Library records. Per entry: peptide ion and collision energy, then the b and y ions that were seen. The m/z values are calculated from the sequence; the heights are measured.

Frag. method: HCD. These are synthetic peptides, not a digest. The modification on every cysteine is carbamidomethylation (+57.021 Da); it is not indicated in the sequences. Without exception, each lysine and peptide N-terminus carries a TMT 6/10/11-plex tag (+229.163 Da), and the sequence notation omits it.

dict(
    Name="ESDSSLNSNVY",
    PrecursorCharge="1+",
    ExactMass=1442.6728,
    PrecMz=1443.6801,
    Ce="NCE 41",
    mzs=np.array([561.272, 735.336, 648.304, 359.213, 962.463, 446.245, 848.420, 1049.495]),
    intensities=np.array([1.000, 0.400, 0.390, 0.350, 0.180, 0.130, 0.100, 0.030]),
    assignment=["b3", "b5", "b4", "b1", "b7", "b2", "b6", "b8"]
)

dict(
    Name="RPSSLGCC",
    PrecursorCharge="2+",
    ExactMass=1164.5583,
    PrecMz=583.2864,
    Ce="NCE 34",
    mzs=np.array([179.048, 494.266, 339.079, 386.271, 780.302, 827.494, 396.101, 414.250, 770.472, 385.740, 329.198, 987.524, 657.388, 509.185]),
    intensities=np.array([1.000, 0.510, 0.450, 0.330, 0.300, 0.210, 0.180, 0.160, 0.140, 0.120, 0.090, 0.080, 0.060, 0.050]),
    assignment=["y1", "b7 2+", "y2", "b1", "y7", "b6", "y3", "b6 2+", "b5", "b5 2+", "b4 2+", "b7", "b4", "y4"]
)

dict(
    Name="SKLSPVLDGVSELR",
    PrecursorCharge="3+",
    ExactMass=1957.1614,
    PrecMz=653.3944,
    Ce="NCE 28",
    mzs=np.array([437.792, 649.908, 288.203, 535.852, 660.367, 592.394, 835.990, 175.119, 394.276, 727.953, 1084.600, 678.419, 775.394, 337.734, 888.479, 542.803, 504.278, 771.469, 892.532, 874.576, 1171.632, 317.202, 486.318, 586.320, 821.490, 417.246]),
    intensities=np.array([1.000, 1.000, 0.810, 0.470, 0.470, 0.260, 0.250, 0.220, 0.210, 0.140, 0.140, 0.130, 0.100, 0.090, 0.090, 0.070, 0.060, 0.060, 0.050, 0.040, 0.040, 0.030, 0.020, 0.020, 0.020, 0.010]),
    assignment=["b4 2+", "b8 2+", "y2", "b6 2+", "y6", "b7 2+", "b12 2+", "y1", "b3 2+", "b10 2+", "y10", "b9 2+", "y7", "b2 2+", "y8", "y10 2+", "y4", "b11 2+", "b13 2+", "b4", "y11", "b1", "b5 2+", "y11 2+", "y13 2+", "y3"]
)

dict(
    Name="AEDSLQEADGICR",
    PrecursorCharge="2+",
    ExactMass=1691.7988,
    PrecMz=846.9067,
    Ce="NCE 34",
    mzs=np.array([505.255, 545.277, 1188.558, 1148.536, 175.119, 745.393, 632.309, 430.250, 691.319, 873.452, 301.207, 1002.494, 1245.580, 820.362, 335.150, 620.282, 948.420, 1073.531, 1263.563, 1061.504, 1358.664, 1392.606, 1518.694]),
    intensities=np.array([1.000, 0.430, 0.220, 0.180, 0.140, 0.140, 0.130, 0.120, 0.120, 0.120, 0.110, 0.100, 0.060, 0.050, 0.040, 0.040, 0.040, 0.040, 0.030, 0.020, 0.020, 0.020, 0.020]),
    assignment=["y4", "b3", "b9", "y10", "y1", "b5", "b4", "b2", "y6", "b6", "b1", "b7", "b10", "y7", "y2", "y5", "y8", "b8", "y11", "y9", "b11", "y12", "b12"]
)

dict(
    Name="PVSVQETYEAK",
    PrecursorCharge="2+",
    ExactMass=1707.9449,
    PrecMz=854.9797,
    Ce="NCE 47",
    mzs=np.array([513.323, 426.291, 376.276, 447.313, 612.392, 740.450, 327.223, 576.355, 869.493, 739.419, 840.466, 969.509, 970.541]),
    intensities=np.array([1.000, 0.890, 0.420, 0.390, 0.240, 0.200, 0.160, 0.120, 0.100, 0.060, 0.040, 0.030, 0.030]),
    assignment=["b3", "b2", "y1", "y2", "b4", "b5", "b1", "y3", "b6", "y4", "y5", "y6", "b7"]
)